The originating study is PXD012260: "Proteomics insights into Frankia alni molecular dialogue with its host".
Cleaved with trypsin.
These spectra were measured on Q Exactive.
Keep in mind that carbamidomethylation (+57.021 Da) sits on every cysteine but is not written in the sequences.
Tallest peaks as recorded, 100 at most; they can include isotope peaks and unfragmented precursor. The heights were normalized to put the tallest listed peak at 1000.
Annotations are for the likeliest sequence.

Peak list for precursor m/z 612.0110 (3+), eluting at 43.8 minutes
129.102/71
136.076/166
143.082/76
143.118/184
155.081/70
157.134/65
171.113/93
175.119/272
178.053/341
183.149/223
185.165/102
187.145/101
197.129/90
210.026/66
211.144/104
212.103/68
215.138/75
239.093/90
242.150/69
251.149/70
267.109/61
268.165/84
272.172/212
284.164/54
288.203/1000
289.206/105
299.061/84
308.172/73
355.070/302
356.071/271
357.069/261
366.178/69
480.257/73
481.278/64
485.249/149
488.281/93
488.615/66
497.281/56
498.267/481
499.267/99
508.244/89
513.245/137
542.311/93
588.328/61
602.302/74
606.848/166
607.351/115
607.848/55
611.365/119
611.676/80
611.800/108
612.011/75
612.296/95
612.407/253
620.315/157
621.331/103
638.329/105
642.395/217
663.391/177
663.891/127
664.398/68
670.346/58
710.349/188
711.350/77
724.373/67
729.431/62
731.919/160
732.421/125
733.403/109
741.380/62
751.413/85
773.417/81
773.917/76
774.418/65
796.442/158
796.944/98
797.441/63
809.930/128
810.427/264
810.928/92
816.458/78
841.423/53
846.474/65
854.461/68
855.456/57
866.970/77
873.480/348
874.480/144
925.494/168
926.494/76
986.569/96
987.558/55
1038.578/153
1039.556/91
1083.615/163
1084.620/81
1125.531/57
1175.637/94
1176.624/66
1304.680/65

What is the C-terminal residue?
Arginine, written R.

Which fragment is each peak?
175.119: y1
308.172: b3
481.278: b10^2+
542.311: y11^2+
612.011: p^3+
620.315: b7-H2O
638.329: b7
642.395: y6
729.431: y7
733.403: b8-H2O
751.413: b8
816.458: y8
873.480: y9
874.480: y9 isotope
986.569: y10
1083.615: y11
1084.620: y11 isotope

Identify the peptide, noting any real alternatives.
GHLAGTTIPLGSSPVTIGR 0.99